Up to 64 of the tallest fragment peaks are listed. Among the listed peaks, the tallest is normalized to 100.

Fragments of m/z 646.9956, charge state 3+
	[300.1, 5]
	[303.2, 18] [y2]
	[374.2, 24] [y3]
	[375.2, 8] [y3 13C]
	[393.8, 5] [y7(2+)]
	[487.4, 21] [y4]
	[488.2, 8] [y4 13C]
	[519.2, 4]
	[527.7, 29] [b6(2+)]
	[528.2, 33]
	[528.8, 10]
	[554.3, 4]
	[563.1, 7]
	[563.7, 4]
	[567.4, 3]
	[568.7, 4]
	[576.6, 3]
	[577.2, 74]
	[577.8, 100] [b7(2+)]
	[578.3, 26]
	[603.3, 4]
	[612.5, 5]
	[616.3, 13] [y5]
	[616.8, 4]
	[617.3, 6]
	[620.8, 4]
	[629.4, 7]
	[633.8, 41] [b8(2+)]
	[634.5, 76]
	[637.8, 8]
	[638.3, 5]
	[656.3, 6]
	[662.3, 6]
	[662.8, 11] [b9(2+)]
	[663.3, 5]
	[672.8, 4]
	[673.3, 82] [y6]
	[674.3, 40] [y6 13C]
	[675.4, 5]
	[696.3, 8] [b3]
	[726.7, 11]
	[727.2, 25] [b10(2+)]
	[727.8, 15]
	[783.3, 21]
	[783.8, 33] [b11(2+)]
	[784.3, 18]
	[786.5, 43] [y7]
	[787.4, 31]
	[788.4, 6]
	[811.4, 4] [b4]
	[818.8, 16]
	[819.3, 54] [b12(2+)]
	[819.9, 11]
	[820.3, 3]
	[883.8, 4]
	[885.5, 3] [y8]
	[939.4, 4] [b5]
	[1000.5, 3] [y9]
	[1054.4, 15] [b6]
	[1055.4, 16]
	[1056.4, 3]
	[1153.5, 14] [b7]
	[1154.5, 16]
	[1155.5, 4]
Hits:
1. (+304.21)-DFEDQDVLGELAQR - 99%
Elemental formula: C77[13C]7H132N20[15N]2O30; Calculated monoisotopic mass: 1937.9655 Da; Error: -0.3 ppm; Protein match: cAMP-binding proteins-catabolite gene activator and regulatory subunit of cAMP-dependent protein kinase (KY5_5379, A0A291QFU9); Position in protein: 97-110; Organism: Streptomyces formicae; Precursor neutral mass: 1937.965 Da; Stretches of unproven order: D1-E3, Q13-R14

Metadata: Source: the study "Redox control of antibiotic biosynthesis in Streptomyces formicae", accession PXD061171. Source organism: Streptomyces formicae. Experimental condition: material: whole-cell biomass; medium: SFM agar; time: 5 days growth. The protease used was trypsin. MS2 spectra: CID, acquired on Orbitrap Eclipse. The fragment scans are low resolution (about ±0.5 m/z).